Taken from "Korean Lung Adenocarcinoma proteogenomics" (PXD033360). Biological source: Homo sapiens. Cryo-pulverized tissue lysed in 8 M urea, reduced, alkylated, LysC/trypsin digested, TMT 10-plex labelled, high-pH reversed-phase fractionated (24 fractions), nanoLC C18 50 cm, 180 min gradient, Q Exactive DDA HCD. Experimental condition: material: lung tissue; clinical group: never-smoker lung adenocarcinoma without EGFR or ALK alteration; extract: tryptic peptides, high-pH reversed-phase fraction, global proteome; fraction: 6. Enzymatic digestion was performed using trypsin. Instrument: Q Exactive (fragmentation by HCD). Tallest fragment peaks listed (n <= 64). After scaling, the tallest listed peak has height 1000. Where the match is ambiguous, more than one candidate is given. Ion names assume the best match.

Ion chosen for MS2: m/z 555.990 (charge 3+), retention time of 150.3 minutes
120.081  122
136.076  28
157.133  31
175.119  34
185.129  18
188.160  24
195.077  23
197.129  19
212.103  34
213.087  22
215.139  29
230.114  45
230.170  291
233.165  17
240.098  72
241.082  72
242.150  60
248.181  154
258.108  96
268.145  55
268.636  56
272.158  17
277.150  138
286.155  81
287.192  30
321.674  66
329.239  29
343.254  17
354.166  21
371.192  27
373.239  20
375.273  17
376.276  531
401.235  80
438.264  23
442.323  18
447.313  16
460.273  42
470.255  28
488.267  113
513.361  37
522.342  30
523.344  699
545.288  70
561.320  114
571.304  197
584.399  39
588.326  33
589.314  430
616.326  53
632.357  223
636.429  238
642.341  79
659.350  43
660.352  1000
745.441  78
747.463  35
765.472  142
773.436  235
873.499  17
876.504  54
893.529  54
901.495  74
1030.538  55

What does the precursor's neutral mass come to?
(m/z − 1.00728) × 3 = 1664.948 Da.

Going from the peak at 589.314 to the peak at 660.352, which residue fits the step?
Peak-to-peak difference 71.038; matches alanine (A), residue mass 71.037.

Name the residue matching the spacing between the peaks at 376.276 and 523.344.
That is a gap of 147.068, so it matches phenylalanine (F) (residue mass 147.068).

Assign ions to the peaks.
376.276	y1 +K[+229.1629]
523.344	y2 +F
636.429	y3 +L
765.472	y4 +E
893.529	y5 +Q
287.192	b1 +[+229.1629]-G
401.235	b2 +N
488.267	b3 +S
589.314	b4 +T
660.352	b5 +A
773.436	b6 +I
901.495	b7 +Q
1030.538	b8 +E
747.463	y4-H2O
876.504	y5-NH3
438.264	y5-H2O²⁺
470.255	b3-H2O
571.304	b4-H2O
642.341	b5-H2O
373.239	a2
460.273	a3
561.320	a4
632.357	a5
745.441	a6
873.499	a7
157.133	int AI-CO
185.129	int AI
230.114	int QE-CO
240.098	int QE-H2O
242.150	int IQ
258.108	int QE
371.192	int IQE
120.081	immonium F
230.170	cleaved tag

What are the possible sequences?
[+229.1629]-GNSTAIQELFK[+229.1629] (confidence 0.99)

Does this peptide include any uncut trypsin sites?
Missed cleavages: none.

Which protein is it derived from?
Tubulin beta-3 chain (TUBB3, Q13509), residues 369 to 379; the same sequence is also encoded elsewhere (other genes: 6).

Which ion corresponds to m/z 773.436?
What appears at m/z 773.436 is b6, namely the first 6 residues (GNSTAI), charge 1+.

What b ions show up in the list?
b1, b2, b3, b4, b5, b6, b7 and b8.